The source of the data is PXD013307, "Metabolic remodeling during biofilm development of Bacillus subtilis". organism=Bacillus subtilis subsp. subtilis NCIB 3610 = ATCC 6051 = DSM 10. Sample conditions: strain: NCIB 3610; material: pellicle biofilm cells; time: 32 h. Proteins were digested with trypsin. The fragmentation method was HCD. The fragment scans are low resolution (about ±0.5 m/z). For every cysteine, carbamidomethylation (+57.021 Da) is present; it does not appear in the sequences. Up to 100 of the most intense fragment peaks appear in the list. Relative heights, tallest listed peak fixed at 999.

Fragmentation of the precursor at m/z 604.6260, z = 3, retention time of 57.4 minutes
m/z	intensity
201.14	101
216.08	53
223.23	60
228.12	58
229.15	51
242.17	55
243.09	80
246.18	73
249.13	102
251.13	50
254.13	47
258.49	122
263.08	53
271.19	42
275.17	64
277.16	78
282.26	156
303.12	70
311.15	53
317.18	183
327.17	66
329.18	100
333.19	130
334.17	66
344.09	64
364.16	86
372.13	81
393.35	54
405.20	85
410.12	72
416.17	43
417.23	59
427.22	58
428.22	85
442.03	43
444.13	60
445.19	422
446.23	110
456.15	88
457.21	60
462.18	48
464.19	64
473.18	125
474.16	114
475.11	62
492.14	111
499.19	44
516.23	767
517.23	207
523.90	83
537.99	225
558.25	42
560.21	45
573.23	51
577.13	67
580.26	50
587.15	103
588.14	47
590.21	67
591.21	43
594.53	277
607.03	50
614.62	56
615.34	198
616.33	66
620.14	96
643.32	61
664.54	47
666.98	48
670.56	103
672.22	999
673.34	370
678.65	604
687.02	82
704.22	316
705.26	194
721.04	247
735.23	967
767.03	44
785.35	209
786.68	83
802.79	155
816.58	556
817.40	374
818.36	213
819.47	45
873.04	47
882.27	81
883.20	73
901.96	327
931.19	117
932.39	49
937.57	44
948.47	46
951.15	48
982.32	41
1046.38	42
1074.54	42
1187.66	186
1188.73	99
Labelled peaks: 333.19 y2 +WK; 462.18 y3 +E; 590.21 y4 +Q; 704.22 y5 +N; 670.56 y10++; 735.23 y11++ +E; 216.08 b2 +TN; 344.09 b3 +Q; 473.18 b4 +E; 620.14 b5 +F; 882.27 b7 +FD; 456.15 b4-NH3; 445.19 y3-NH3 or a4
Peptide: TNQEFFDILNQEWK
Assignment confidence: 0.99
Mods: none
Calculated mass: 1810.8526 Da
Precursor error: +2.0 ppm
Intensity explained: 19%
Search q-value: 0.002